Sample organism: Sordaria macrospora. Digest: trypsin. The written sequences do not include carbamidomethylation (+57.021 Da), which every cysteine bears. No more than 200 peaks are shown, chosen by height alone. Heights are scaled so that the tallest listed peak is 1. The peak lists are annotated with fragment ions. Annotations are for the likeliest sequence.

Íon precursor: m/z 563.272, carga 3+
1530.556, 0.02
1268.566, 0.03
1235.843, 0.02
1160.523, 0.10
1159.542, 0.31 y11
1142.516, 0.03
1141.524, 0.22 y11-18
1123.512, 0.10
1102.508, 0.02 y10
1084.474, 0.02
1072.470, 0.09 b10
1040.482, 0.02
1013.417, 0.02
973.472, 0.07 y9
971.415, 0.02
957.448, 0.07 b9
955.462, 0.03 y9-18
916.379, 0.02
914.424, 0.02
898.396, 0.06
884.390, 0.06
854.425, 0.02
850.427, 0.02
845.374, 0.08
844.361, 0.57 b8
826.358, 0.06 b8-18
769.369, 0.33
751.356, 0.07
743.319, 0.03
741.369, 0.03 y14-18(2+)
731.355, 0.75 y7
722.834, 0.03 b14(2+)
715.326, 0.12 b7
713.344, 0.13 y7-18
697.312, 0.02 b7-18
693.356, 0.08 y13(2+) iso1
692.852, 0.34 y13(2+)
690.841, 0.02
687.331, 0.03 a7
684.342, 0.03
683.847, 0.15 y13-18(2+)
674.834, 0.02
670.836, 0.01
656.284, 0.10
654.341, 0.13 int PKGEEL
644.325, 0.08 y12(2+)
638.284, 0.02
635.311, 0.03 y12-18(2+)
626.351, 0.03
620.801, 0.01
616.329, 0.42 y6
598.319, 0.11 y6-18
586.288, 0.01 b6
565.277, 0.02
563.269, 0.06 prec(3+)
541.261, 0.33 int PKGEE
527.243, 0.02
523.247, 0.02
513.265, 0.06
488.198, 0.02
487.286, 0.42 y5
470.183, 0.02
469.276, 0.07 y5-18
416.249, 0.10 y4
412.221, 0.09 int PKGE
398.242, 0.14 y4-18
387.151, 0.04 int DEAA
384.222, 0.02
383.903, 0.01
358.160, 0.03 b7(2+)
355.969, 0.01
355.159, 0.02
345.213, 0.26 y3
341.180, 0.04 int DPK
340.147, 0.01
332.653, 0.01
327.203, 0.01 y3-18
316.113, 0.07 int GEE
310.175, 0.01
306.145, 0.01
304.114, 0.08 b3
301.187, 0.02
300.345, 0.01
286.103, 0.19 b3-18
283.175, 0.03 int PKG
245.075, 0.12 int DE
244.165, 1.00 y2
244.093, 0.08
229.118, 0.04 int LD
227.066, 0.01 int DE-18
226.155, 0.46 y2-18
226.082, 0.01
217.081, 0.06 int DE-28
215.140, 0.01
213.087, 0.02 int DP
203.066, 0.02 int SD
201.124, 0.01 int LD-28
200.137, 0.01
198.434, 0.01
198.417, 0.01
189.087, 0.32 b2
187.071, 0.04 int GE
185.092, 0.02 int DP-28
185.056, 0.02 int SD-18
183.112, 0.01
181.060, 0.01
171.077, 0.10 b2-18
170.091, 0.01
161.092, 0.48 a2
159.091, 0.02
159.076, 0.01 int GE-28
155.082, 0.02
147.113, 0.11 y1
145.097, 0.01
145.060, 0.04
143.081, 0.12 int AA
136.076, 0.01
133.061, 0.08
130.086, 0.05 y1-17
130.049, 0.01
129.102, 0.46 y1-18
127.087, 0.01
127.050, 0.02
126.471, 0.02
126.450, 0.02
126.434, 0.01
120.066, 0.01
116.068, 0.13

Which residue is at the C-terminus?
Lysine (K)

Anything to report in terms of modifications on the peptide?
Negative.

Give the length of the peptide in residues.
Residues: 16.

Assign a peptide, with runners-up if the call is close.
- TSDPKGEELDEAATPK, high, 99%

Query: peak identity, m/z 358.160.
The annotation at m/z 358.160 is b7(2+), which stands for the first 7 residues (TSDPKGE), charge 2+.